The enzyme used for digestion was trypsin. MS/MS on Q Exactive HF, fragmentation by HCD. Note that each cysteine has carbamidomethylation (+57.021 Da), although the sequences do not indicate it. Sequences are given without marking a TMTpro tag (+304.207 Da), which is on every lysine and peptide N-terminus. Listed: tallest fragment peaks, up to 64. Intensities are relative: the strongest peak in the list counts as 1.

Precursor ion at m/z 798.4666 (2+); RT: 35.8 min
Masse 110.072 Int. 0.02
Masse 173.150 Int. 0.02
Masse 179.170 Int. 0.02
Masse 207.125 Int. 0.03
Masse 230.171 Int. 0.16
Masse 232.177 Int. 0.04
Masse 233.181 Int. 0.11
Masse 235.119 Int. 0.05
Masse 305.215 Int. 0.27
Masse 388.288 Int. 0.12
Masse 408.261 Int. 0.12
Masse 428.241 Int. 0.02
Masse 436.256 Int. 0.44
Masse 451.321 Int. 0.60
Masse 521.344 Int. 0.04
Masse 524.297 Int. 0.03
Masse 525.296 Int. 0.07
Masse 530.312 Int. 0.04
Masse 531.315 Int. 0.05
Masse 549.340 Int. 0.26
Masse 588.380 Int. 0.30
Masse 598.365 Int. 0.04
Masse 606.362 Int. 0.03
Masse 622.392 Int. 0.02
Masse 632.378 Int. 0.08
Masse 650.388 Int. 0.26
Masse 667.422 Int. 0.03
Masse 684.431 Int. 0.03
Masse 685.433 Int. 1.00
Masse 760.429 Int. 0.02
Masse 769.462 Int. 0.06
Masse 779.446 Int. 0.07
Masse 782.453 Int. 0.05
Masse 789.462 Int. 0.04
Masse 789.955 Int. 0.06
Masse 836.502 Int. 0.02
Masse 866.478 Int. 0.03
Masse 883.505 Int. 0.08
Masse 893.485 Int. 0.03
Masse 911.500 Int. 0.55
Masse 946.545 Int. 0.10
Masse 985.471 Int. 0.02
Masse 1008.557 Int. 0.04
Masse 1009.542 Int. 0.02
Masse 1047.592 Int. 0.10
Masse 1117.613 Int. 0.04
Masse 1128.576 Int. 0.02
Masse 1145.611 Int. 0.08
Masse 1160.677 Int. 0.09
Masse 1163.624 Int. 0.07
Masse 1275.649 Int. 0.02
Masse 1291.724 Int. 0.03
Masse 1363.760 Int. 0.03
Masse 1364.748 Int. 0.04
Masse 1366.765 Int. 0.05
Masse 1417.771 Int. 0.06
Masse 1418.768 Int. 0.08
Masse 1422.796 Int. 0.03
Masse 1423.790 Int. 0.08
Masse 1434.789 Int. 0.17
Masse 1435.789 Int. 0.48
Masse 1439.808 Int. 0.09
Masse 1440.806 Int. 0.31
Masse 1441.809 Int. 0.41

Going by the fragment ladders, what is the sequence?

In neutral form, the 2+ precursor at m/z 798.4666 has a mass of 1594.919 Da.

y series read C-terminus first; origin at water plus a proton (19.018):
y1 451.321: +432.303 = K(+304.21)
y2 588.380: +137.059 = H
y3 685.433: +97.053 = P
y5 946.545: +261.112 = a gap that may be F + N (this step gives no order)
y6 1047.592: +101.047 = T
y7 1160.677: +113.085 = L/I
Subtract the last y ion from the whole peptide (MH+): 435.25 = M with the terminal +304.21

b ladder (N-terminus first), start = proton (1.007):
b1 436.256: +435.249 = M with the terminal +304.21
b2 549.340: +113.084 = L/I
b3 650.388: +101.048 = T
b5 911.500: +261.112 = a gap that may be F + N (this step gives no order)
b6 1008.557: +97.057 = P
b7 1145.611: +137.054 = H
From the last b ion to the whole peptide (MH+ - H2O): 432.30 = K(+304.21)

Partial sequence: MLT[261.112]PHK. L is written for L/I.

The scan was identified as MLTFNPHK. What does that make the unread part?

The gap of 261.112 is FN, calculated 261.111.
Total: 1594.915 Da calculated, 1594.919 Da from the precursor.

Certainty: high
What each peak is:
110.072,imm. H
207.125,internal PH-CO
235.119,internal PH
305.215,tag ion
408.261,a1
436.256,b1
451.321,y1
521.344,a2
524.297,y6²⁺
549.340,b2
588.380,y2
622.392,a3
632.378,b3-H2O
650.388,b3
667.422,y3-H2O
685.433,y3
779.446,b4-H2O
782.453,y4-NH3
789.462,prec-H2O²⁺
789.955,prec-NH3²⁺
883.505,a5
893.485,b5-H2O
911.500,b5
946.545,y5
1008.557,b6
1047.592,y6
1117.613,a7
1128.576,b7-NH3
1145.611,b7
1160.677,y7